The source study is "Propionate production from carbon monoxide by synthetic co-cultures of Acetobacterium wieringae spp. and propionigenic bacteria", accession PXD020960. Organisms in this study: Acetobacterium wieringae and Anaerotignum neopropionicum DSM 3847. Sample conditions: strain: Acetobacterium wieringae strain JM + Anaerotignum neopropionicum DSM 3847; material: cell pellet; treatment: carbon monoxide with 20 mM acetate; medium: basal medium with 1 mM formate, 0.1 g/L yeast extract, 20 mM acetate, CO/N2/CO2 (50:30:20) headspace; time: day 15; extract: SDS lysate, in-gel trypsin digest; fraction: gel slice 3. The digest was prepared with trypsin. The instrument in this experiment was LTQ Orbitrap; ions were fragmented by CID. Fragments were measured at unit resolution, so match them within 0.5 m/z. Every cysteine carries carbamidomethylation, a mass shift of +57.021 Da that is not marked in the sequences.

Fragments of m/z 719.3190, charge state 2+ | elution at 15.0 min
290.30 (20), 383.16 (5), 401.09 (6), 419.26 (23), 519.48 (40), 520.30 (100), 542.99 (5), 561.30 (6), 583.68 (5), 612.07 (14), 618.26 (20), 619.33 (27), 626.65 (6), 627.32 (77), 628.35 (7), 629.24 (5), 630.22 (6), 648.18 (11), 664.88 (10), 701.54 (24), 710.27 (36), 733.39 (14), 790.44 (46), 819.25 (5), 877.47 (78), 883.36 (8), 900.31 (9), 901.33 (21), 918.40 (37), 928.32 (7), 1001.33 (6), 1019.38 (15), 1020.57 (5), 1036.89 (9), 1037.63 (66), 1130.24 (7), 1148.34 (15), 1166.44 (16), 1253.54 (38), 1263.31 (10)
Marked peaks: y2 = 290.30, y3 = 419.26, y4 = 520.30, y5 = 619.33, y6 = 733.39, y7 = 790.44, y8 = 877.47, y9 = 1037.63, y9^2 = 519.48, y10 = 1166.44, y10^2 = 583.68, y11 = 1253.54, y11^2 = 627.32, b5 = 561.30, b6 = 648.18, b8 = 819.25, b9 = 918.40, b10 = 1019.38, y11-H2O^2 = 618.26, b4-H2O = 383.16, b6-H2O = 630.22, b9-H2O = 900.31, b9-NH3 = 901.33, b10-H2O = 1001.33, parent-H2O^2 = 710.27, b10 iso1 = 1020.57
ID: AISECSGNVTEDR
Estimated probability: 0.99
PTMs: only the fixed ones
Monoisotopic mass: 1436.6202 Da
Share of listed intensity explained: 85%
Backbone bonds with an ion: 10 of 12
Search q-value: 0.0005
Measured neutral mass: 1436.623 Da
Residues whose order the peaks leave open: A1-I2, D12-R13